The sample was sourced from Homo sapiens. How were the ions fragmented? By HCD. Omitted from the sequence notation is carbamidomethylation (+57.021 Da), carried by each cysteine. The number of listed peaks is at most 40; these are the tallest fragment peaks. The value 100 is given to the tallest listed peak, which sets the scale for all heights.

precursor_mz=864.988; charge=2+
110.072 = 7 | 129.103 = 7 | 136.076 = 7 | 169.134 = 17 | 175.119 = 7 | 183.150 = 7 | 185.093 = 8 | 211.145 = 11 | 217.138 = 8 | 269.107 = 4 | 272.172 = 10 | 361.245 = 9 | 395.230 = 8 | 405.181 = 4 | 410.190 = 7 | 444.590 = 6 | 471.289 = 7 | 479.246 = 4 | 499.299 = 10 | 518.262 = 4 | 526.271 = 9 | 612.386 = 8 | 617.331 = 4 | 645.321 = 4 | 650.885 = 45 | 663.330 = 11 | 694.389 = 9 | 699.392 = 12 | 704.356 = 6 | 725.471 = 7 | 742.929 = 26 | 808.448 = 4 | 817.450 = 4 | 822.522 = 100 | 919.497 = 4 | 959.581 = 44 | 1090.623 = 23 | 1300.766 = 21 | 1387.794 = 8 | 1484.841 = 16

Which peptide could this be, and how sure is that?
LMPSPIMHPLILNPR (prob. 99%)

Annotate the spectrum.
175.12  y1
272.17  y2
499.30  y4
612.39  y5
725.47  y6
822.52  y7
959.58  y8
1090.62  y9
1300.77  y11
650.89  y11++
1387.79  y12
1484.84  y13
742.93  y13++
808.45  y14++
526.27  b5
217.14  a2
183.15  internal-PI-CO
185.09  internal-PS
211.15  internal-PI
269.11  internal-MH
395.23  internal-PSPI
479.25  internal-PIMH
663.33  internal-PSPIMH
110.07  Imm-H

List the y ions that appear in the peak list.
y1, y2, y4, y5, y6, y7, y8, y9, y11, y12, y13 and y14.

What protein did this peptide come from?
Transcription factor ETV6 (ETV6, P41212), residues 268 to 282.

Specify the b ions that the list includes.
b5.

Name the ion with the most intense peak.
m/z 822.522 is due to y7, that is, the last 7 residues (PLILNPR), charge 1+.